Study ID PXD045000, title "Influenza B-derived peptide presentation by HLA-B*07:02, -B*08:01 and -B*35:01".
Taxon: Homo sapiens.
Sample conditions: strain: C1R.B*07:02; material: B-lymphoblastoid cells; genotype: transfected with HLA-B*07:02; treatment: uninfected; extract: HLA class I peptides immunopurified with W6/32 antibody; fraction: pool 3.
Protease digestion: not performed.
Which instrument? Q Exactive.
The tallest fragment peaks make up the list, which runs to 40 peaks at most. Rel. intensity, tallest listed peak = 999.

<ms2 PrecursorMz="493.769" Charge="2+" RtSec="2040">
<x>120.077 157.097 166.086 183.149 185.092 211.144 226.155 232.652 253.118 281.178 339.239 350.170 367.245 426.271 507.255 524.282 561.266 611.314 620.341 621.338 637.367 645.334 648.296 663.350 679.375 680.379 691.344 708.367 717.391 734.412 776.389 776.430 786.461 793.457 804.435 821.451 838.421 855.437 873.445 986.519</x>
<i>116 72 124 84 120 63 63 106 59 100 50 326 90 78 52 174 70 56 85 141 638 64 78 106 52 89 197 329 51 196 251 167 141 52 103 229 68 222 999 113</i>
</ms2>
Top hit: LPKSPNPSF (confidence 99%)
Modified residues: none
Formula: C46H71N11O13
Backbone bonds with an ion: 7 of 8
Protein match: ATP-dependent RNA helicase DHX29 (DHX29, Q7Z478)
Precursor neutral mass: 985.523 Da
Residues the ladder does not order: P5-N6
Peak annotations: {"y1": 166.086, "y2": 253.118, "y3": 350.170, "y5": 561.266, "y6": 648.296, "y7": 776.389, "y8": 873.445, "b2": 211.144, "b3": 339.239, "b4": 426.271, "b6": 637.367, "b7": 734.412, "b8": 821.451, "y8-H2O": 855.437, "b6-NH3": 620.341, "b7-NH3": 717.391, "a2": 183.149, "a8": 793.457, "internal SP-CO": 157.097, "internal SP": 185.092, "internal PK": 226.155, "internal PKSPN": 524.282, "internal PKSPNP": 621.338}